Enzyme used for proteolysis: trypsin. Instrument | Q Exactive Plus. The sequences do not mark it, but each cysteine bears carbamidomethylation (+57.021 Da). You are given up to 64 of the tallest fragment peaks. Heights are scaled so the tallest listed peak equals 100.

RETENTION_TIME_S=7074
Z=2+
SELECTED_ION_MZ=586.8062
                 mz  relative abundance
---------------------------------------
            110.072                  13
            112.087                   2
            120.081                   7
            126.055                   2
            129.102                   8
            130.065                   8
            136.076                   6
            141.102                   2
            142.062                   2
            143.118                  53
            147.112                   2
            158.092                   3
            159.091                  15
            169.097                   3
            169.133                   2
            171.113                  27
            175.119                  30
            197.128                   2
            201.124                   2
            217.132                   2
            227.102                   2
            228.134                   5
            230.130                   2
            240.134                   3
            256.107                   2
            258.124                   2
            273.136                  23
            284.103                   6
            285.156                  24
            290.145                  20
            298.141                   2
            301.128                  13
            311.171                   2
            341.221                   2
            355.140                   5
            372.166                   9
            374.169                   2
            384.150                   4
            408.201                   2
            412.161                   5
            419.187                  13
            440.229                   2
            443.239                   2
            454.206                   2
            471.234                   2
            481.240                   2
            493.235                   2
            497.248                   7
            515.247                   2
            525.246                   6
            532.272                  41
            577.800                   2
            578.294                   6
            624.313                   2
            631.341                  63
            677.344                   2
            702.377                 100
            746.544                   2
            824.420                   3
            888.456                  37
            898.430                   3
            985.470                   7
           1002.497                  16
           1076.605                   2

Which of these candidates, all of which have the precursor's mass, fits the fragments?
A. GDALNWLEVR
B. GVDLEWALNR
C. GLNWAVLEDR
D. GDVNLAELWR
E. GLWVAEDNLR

Pick C, GLNWAVLEDR. b and y ions that find a matching peak: 1 for A, 1 for B, 11 for C, 1 for D and 3 for E.

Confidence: 0.99
Labelled peaks:
mz,ion
112.087,immonium R-NH3
143.118,a2
158.092,y1-NH3
159.091,immonium W
171.113,b2
175.119,y1
228.134,internal LN
230.130,internal WA-CO
258.124,internal WA
273.136,internal NW-CO
285.156,b3
290.145,y2
301.128,internal NW
372.166,internal NWA
419.187,y3
443.239,a4
454.206,b4-NH3
471.234,b4
493.235,y8-NH3^2
515.247,y4-NH3
525.246,b5-NH3
532.272,y4
577.800,precursor-H2O^2
578.294,precursor-NH3^2
624.313,b6-NH3
631.341,y5
702.377,y6
888.456,y7
985.470,y8-NH3
1002.497,y8